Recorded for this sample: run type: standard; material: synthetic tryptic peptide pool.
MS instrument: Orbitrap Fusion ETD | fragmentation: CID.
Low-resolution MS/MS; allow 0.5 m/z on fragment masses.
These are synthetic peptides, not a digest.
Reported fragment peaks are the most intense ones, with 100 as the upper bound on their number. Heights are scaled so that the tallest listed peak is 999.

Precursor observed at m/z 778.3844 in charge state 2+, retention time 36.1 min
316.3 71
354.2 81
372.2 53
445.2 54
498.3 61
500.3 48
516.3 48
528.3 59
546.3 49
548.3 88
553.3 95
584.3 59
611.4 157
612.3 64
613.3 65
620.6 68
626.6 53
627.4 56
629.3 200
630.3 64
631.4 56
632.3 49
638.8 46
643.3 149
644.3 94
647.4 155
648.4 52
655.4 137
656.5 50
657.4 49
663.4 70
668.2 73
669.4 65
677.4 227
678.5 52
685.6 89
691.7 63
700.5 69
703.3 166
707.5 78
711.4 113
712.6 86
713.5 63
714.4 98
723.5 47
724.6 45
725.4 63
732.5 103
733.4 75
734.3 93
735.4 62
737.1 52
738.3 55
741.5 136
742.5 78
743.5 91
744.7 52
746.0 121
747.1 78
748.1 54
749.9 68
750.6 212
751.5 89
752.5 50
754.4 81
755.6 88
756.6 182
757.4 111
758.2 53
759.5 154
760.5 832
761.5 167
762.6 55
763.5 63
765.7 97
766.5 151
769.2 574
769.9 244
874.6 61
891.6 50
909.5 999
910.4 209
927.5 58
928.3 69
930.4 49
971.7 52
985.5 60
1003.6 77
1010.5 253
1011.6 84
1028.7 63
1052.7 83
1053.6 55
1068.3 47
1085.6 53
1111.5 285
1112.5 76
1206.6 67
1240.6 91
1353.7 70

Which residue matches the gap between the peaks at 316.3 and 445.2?
The residue mass of glutamate (E) is 129.0, which matches the gap of 128.9.

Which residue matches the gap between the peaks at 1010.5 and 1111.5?
The interval measures 101.0 and matches threonine (T), residue mass 101.0.

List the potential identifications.
MALETTPTSAFLHH (99%)

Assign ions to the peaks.
b3 at 316.3, b4 at 445.2, b5-H2O at 528.3, b5 at 546.3, y4 at 553.3, b6-H2O at 629.3, b6 at 647.4, b6 M+1 at 648.4, y12++ at 677.4, y6 at 711.4, parent-H2O++ at 769.2, y8-H2O at 891.6, y8 at 909.5, y8 M+1 at 910.4, b10-H2O at 985.5, b10 at 1003.6, y9 at 1010.5, y9 M+1 at 1011.6, y10 at 1111.5, y10 M+1 at 1112.5, y11 at 1240.6, y12 at 1353.7

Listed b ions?
b3, b4, b5, b6 and b10.